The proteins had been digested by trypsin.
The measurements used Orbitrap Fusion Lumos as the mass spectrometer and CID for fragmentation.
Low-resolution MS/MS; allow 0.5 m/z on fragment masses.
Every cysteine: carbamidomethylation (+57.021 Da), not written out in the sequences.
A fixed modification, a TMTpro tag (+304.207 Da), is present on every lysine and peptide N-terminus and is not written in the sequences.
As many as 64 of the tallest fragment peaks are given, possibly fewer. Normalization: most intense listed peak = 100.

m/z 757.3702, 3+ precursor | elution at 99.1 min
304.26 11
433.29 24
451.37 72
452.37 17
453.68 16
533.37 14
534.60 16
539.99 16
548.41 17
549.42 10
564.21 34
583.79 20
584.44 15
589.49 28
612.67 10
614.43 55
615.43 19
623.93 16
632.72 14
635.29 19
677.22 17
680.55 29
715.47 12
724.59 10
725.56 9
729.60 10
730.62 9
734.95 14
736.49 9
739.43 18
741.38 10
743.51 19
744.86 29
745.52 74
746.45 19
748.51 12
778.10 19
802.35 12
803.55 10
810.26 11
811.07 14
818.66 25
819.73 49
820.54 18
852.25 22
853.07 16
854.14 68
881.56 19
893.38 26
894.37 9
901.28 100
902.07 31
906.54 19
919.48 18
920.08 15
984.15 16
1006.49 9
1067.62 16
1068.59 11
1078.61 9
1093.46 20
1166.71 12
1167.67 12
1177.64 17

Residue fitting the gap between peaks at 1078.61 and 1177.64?
The interval measures 99.03 and matches valine (V), residue mass 99.07.

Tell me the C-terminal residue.
R (arginine).

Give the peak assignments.
304.26 -> y2 +ER, 433.29 -> y3 +E, 564.21 -> y4 +M, 635.29 -> y5 +A, 893.38 -> y7 +EE, 1006.49 -> y8 +L, 1093.46 -> y9 +S, 533.37 -> b2 +NN, 743.51 -> b4 +PL, 906.54 -> b5 +Y, 1078.61 -> b7 +GD, 1177.64 -> b8 +V, 589.49 -> b8++, 818.66 -> b12++, 854.14 -> b13++ +A, 919.48 -> b14++ +M, 984.15 -> b15++ +E, 680.55 -> b10-H2O++, 715.47 -> a4, 894.37 -> y7 M+1

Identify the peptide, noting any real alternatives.
NNPLYGDVSLEEAMEER
Confidence: 0.99